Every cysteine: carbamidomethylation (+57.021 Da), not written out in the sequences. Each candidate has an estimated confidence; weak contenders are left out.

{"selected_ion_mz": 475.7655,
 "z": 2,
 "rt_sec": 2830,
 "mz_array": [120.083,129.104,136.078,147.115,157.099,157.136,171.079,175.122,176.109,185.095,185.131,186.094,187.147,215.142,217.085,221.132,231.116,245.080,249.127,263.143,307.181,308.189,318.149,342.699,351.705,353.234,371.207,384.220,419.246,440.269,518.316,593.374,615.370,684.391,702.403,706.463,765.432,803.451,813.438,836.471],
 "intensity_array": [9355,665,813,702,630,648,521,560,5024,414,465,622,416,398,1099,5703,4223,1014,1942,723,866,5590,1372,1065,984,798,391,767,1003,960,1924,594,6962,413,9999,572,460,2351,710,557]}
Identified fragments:
m/z 263.143: y2
m/z 419.246: y3
m/z 518.316: y4
m/z 615.370: y5
m/z 308.189: y5++
m/z 702.403: y6
m/z 351.705: y6++
m/z 803.451: y7
m/z 249.127: b2
m/z 684.391: y6-H2O
m/z 342.699: y6-H2O++
m/z 231.116: b2-H2O
m/z 318.149: b3-H2O
m/z 384.220: b7-H2O++
m/z 221.132: a2
m/z 157.099: int. SP-CO
m/z 185.095: int. SP
m/z 353.234: int. PVR
m/z 440.269: int. SPVR
m/z 120.083: immonium F
Candidates, best first:
#1 FTSPVRPF (prob. 0.99)
Formula: C46H67N11O11; Precursor mass error: +15.0 ppm; Bond coverage: 6 of 7; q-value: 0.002; Peptide ends: one end was not made by the enzyme

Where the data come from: Conditions of this sample: material: bacterial cells; medium: meat simulation medium; time: exponential growth phase. The digesting enzyme was trypsin. Peptides were fragmented with HCD and the spectra were recorded on Q Exactive HF-X.